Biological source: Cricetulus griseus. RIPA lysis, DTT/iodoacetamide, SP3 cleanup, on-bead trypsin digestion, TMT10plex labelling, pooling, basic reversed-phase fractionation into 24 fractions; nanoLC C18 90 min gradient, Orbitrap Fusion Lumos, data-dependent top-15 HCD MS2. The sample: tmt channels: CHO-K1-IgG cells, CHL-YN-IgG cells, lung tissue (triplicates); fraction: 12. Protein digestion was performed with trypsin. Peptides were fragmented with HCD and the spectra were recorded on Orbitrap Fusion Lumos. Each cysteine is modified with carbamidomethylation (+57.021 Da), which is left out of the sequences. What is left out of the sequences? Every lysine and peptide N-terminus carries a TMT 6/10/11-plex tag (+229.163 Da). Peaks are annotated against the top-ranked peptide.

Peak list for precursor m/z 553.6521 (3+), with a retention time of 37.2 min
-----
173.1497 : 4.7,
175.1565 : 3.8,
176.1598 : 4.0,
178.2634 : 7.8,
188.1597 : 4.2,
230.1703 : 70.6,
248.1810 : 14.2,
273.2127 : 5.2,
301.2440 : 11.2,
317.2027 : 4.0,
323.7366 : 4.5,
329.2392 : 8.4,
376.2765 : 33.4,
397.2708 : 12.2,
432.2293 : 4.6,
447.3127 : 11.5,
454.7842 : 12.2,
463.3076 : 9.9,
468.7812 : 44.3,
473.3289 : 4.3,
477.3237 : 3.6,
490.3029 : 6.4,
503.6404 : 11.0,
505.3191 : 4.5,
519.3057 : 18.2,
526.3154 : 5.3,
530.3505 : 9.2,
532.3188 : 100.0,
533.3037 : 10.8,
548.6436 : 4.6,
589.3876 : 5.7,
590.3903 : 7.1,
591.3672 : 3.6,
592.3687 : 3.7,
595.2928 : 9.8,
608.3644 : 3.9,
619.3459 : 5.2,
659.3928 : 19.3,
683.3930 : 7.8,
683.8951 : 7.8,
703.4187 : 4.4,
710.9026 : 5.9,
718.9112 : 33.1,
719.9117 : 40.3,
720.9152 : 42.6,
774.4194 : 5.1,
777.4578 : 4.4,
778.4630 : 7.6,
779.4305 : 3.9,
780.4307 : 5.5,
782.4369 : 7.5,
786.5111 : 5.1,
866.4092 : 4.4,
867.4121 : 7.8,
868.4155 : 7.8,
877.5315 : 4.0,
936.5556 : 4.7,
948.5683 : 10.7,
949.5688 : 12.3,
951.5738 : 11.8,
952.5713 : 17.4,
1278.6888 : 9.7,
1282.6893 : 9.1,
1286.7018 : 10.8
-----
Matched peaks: {"y1+ +K": 376.2765, "y2+ +A": 447.3127, "b1+ +S": 317.2027, "b4+ +KFD": 936.5556, "b4++": 468.7812, "b5++ +E": 533.3037, "y3-CH4SO+": 530.3505, "y4-CH4SO+": 659.3928, "y5-CH4SO+": 774.4194, "parent-CH4SO+++": 532.3188, "cleaved tag": 230.1703}
ID: SKFDEM[+15.9949]AK
Confidence in the match: 0.90
Modifications: oxidation on M6 | Elemental formula: C65[13C]12H126N13[15N]3O21S | Precursor error: +1.6 ppm | Cleavages seen: 5 of 7 | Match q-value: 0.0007 | Neutral mass: 1657.934 Da | Residues whose order the peaks leave open: K2-D4